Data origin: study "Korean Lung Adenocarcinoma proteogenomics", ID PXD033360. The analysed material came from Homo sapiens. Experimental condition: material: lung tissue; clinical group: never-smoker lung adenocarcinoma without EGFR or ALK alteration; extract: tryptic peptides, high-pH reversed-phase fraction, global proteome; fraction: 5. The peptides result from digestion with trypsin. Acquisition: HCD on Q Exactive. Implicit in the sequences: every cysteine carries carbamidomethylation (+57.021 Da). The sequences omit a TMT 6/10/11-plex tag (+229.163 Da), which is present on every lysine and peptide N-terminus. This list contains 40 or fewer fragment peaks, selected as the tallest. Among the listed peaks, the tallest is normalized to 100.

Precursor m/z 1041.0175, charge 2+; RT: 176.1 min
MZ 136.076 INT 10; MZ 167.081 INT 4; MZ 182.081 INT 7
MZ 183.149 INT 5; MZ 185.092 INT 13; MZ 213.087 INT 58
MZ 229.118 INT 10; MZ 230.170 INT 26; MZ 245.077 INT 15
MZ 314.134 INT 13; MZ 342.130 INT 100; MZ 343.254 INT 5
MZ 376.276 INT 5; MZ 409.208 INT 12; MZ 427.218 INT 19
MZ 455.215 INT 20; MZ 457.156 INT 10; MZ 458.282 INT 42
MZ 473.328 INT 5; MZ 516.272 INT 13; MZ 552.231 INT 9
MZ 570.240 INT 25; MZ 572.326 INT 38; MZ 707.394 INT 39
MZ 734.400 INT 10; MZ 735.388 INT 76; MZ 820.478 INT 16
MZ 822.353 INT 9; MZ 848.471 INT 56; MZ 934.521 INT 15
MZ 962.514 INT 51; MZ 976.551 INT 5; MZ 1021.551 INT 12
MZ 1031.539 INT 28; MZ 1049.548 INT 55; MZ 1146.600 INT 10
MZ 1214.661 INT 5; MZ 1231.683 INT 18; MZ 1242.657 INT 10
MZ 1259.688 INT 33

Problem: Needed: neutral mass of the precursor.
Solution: 2080.020 Da, where the mass equals 2 times (m/z − 1.00728).

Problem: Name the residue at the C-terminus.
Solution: Residue: tyrosine (Y).

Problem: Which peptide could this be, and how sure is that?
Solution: LDNYLNSPLPDEIDAY (prob. 0.99)

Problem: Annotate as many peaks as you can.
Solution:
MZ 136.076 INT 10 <Imm-Y>; MZ 167.081 INT 4 <int SP-H2O>; MZ 182.081 INT 7 <y(1)+>
MZ 183.149 INT 5 <?>; MZ 185.092 INT 13 <int SP>; MZ 213.087 INT 58 <int PD>
MZ 229.118 INT 10 <int ID>; MZ 230.170 INT 26 <whole tag>; MZ 245.077 INT 15 <int DE>
MZ 314.134 INT 13 <?>; MZ 342.130 INT 100 <int PDE>; MZ 343.254 INT 5 <b(1)+>
MZ 376.276 INT 5 <?>; MZ 409.208 INT 12 <?>; MZ 427.218 INT 19 <?>
MZ 455.215 INT 20 <int LPDE>; MZ 457.156 INT 10 <?>; MZ 458.282 INT 42 <b(2)+>
MZ 473.328 INT 5 <?>; MZ 516.272 INT 13 <?>; MZ 552.231 INT 9 <?>
MZ 570.240 INT 25 <int PDEID>; MZ 572.326 INT 38 <b(3)+>; MZ 707.394 INT 39 <a(4)+>
MZ 734.400 INT 10 <?>; MZ 735.388 INT 76 <b(4)+>; MZ 820.478 INT 16 <a(5)+>
MZ 822.353 INT 9 <y(7)+>; MZ 848.471 INT 56 <b(5)+>; MZ 934.521 INT 15 <a(6)+>
MZ 962.514 INT 51 <b(6)+>; MZ 976.551 INT 5 <?>; MZ 1021.551 INT 12 <a(7)+>
MZ 1031.539 INT 28 <b(7)-H2O+>; MZ 1049.548 INT 55 <b(7)+>; MZ 1146.600 INT 10 <b(8)+>
MZ 1214.661 INT 5 <?>; MZ 1231.683 INT 18 <a(9)+>; MZ 1242.657 INT 10 <b(9)-NH3+>
MZ 1259.688 INT 33 <b(9)+>